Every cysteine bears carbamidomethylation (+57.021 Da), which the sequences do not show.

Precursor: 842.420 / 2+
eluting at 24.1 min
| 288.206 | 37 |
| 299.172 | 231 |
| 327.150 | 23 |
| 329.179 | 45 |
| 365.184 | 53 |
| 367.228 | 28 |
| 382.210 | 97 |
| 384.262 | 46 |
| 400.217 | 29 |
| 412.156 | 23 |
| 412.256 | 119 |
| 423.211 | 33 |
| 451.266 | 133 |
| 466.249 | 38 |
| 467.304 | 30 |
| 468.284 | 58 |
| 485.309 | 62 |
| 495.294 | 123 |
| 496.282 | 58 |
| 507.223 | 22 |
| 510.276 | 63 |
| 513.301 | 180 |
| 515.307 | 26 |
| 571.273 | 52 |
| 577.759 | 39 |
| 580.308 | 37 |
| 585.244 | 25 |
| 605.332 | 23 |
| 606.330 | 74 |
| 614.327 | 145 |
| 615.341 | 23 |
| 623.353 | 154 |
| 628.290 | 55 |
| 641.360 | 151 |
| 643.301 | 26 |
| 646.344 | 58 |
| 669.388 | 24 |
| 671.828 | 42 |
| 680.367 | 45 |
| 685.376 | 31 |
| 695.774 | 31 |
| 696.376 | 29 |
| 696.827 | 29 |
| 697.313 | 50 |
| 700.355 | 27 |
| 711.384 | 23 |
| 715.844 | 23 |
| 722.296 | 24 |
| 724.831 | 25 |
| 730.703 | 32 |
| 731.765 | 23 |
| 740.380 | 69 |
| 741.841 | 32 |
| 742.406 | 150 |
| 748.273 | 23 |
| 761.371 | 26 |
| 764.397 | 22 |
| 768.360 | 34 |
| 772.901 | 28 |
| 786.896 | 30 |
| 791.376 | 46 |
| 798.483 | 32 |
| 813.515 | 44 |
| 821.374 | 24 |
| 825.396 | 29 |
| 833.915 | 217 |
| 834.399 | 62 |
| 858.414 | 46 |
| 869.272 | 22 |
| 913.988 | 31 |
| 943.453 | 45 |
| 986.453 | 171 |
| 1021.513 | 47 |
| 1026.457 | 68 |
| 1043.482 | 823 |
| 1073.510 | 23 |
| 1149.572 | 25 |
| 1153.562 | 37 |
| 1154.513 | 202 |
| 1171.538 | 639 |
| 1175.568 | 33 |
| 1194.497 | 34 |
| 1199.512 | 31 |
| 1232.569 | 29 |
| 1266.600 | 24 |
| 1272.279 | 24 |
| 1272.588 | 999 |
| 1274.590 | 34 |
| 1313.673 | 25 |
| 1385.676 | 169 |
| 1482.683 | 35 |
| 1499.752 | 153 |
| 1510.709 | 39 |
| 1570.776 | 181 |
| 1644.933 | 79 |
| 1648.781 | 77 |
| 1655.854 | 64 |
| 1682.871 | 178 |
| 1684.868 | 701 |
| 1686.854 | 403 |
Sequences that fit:
1. LANLTQGEDQYYLR (99%)
PTMs: none
Molecular formula: C74H114N20O25
Theoretical neutral mass: 1682.8264 Da
Intensity explained: 56%
Bonds covered: 9 of 13
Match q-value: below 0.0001
Order taken from the database: A2-N3, E8-Q10, L13-R14
Fragment matches:
288.21  y2
299.17  b3
384.26  a4
400.22  int(ANLT)
412.26  b4
451.27  y3
485.31  a5
495.29  b5-H2O
496.28  b5-NH3
513.30  b5
577.76  y9-NH3++
614.33  y4
623.35  b6-H2O
628.29  y10-NH3++
641.36  b6
680.37  b7-H2O
741.84  y12-NH3++
833.92  precursor-NH3++
986.45  y7
1026.46  y8-NH3
1043.48  y8
1154.51  y9-NH3
1171.54  y9
1272.59  y10
1385.68  y11
1482.68  y12-NH3
1570.78  y13

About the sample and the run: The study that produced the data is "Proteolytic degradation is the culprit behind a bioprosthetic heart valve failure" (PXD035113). Sample origin: Homo sapiens. enzyme=trypsin. Mass spectrometer used: maXis.